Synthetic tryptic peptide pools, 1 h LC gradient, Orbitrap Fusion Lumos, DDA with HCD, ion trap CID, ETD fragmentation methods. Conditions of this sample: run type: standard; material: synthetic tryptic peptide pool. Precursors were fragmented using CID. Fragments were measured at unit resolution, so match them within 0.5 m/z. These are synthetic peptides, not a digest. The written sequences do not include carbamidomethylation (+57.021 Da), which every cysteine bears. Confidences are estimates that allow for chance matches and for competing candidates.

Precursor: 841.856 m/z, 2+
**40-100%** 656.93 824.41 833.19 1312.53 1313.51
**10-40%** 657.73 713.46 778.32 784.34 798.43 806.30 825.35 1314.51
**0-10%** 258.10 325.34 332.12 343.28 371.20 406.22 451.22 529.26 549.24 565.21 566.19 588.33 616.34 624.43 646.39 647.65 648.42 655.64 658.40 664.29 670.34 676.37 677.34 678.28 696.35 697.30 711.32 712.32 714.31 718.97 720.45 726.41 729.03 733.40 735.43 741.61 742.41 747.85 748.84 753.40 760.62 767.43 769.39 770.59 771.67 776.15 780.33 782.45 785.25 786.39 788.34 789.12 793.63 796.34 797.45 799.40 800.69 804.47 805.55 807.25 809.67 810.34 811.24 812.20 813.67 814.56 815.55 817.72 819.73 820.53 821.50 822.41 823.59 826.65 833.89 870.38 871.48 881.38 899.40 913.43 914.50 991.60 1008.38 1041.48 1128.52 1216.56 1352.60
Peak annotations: 656.93 is y12^2, 1312.53 is y12, 833.19 is parent-H2O^2, 1313.51 is y12 iso1, 713.46 is y13^2, 784.34 is y7, 566.19 is y5, 1041.48 is y9, 343.28 is a4, 1128.52 is y10, 258.10 is b3, 753.40 is b8-NH3, 785.25 is y7 iso1, 697.30 is y6, 913.43 is y8, 899.40 is b9, 871.48 is a9, 371.20 is b4, 914.50 is y8 iso1, 881.38 is b9-H2O, 549.24 is y5-NH3, 406.22 is y4
Best candidate: EGALPSSQESMCSGDK
Probability: 99%
Modifications: only the fixed ones; Calculated mass: 1681.6924 Da; Share of listed intensity explained: 43%; Cleavages seen: 9 of 15; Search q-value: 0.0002; Measured neutral mass: 1681.697 Da; Termini: one end was not made by the enzyme; Residues the ladder does not order: E1-A3, P5-S6, S13-K16